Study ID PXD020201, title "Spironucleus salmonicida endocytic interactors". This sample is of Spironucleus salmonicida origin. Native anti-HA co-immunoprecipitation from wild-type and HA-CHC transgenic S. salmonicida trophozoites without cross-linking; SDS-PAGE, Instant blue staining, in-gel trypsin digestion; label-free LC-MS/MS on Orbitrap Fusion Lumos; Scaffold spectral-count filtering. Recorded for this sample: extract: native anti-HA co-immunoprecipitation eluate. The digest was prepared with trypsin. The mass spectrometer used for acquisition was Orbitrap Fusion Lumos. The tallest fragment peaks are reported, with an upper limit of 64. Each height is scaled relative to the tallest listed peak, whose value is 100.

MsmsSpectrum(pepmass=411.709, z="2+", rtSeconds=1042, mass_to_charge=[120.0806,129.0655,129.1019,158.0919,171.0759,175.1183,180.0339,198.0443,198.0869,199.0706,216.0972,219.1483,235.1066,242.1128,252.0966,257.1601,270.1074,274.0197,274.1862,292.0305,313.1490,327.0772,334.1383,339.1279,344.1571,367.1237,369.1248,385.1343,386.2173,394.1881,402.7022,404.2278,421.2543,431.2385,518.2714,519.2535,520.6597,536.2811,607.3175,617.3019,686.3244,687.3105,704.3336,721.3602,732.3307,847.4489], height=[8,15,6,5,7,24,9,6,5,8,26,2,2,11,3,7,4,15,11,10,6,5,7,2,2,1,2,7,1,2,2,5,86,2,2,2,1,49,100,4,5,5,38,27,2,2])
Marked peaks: 175.1183 y1 +R; 274.1862 y2 +V; 421.2543 y3 +F; 536.2811 y4 +D; 607.3175 y5 +A; 721.3602 y6 +N; 216.0972 b2 +TN; 158.0919 y1-NH3; 257.1601 y2-NH3; 404.2278 y3-NH3; 518.2714 y4-H2O; 519.2535 y4-NH3; 704.3336 y6-NH3; 198.0869 b2-H2O; 199.0706 b2-NH3; 270.1074 b3-NH3; 385.1343 b4-NH3; 402.7022 parent-H2O(2+); 334.1383 ADF internal; 120.0806 immonium F
Proposed sequence: TNADFVR
Confidence: almost certain
Mods: none
Matched intensity: 77%
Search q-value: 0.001
Precursor neutral mass: 821.403 Da
Residues whose order the peaks leave open: none